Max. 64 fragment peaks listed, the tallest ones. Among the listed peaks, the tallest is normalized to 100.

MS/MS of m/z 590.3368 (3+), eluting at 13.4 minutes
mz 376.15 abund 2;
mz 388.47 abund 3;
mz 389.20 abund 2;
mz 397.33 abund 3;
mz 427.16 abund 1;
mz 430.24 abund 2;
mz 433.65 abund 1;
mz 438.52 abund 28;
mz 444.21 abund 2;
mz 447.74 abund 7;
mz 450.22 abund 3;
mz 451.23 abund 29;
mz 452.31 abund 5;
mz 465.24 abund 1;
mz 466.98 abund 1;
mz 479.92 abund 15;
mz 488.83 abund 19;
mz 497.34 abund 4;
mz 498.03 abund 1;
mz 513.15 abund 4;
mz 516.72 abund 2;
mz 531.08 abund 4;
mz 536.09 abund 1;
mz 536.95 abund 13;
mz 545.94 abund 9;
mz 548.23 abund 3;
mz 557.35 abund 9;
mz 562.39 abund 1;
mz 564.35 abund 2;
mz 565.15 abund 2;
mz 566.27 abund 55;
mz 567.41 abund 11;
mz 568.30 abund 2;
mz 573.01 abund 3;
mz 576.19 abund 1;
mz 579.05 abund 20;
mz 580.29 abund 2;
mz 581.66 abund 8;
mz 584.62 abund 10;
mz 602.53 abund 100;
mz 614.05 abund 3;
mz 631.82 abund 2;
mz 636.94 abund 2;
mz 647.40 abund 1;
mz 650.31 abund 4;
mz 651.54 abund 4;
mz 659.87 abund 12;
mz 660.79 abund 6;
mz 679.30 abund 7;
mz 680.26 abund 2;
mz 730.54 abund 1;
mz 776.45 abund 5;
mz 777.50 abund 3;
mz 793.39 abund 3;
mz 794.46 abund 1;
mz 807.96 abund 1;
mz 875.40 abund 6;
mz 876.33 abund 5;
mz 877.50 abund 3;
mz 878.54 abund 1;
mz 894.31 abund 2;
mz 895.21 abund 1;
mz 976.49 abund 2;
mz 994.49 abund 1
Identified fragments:
m/z 451.23: y1 +K[+304.2054]
m/z 566.27: y2 +D
m/z 679.30: y3 +L
m/z 793.39: y4 +N
m/z 397.33: y4^2+
m/z 447.74: y5^2+ +T
m/z 497.34: y6^2+ +V
m/z 875.40: b6
m/z 488.83: b7^2+ +T
m/z 545.94: b8^2+ +N
m/z 602.53: b9^2+ +L
m/z 479.92: b7-H2O^2+
m/z 536.95: b8-H2O^2+
m/z 584.62: p-H2O^3+
m/z 452.31: y1 isotope
m/z 567.41: y2 isotope
m/z 680.26: y3 isotope
m/z 794.46: y4 isotope
First choice: [+304.2054]-EAAAEVTNLDK[+304.2054]
Confidence in the match: 99%
Modifications: an iTRAQ 8-plex tag on the N-terminus and an iTRAQ 8-plex tag on K11; Elemental formula: C62[13C]14H129N19[15N]2O26; Share of listed intensity explained: 63%; Cleavages seen: 6 of 10; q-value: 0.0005; Observed mass: 1767.989 Da; Stretches of unproven order: E1-E5

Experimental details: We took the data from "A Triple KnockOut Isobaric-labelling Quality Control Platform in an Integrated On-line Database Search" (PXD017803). Sample origin: Saccharomyces cerevisiae. Protease for the digest: trypsin. Method used for fragmentation: CID. Low-resolution MS/MS; allow 0.5 m/z on fragment masses.